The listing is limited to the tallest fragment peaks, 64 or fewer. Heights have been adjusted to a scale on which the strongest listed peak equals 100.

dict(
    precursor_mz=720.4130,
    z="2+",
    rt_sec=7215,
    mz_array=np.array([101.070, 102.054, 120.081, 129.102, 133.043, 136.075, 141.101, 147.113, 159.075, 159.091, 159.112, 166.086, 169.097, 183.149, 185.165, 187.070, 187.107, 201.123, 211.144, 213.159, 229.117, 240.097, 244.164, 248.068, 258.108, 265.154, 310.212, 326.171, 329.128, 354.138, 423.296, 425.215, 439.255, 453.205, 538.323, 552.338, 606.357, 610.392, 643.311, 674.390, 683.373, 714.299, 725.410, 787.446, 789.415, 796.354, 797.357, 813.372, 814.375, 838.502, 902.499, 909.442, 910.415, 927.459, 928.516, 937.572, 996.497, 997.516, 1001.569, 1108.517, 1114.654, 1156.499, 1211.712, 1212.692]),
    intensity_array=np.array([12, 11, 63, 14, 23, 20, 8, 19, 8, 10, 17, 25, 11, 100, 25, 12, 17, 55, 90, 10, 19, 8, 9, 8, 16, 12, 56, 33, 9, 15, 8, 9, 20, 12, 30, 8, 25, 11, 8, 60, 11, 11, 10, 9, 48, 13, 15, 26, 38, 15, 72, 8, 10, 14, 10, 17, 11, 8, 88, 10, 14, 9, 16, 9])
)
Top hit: DIPIVIDPVM[+15.9949]IAK
Certainty: 99%
PTMs: oxidation on M10; Elemental formula: C66H114N14O19S; Monoisotopic mass: 1438.8105 Da; Explained intensity: 44%; Bond coverage: 7 of 12
Assigned peaks:
129.102  y1-H2O
147.113  y1
201.123  a2
229.117  b2
310.212  int PIV
326.171  b3
423.296  int IPIV
439.255  b4
538.323  b5
606.357  y11^2
610.392  y6-CH4SO
674.390  y6
789.415  y7
838.502  y8-CH4SO
902.499  y8
937.572  y9-CH4SO
1001.569  y9
1114.654  y10
1211.712  y11

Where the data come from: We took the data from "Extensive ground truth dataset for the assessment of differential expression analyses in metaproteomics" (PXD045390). Peptides were generated by digestion with trypsin. Instrument and fragmentation method: Orbitrap Exploris 480, HCD.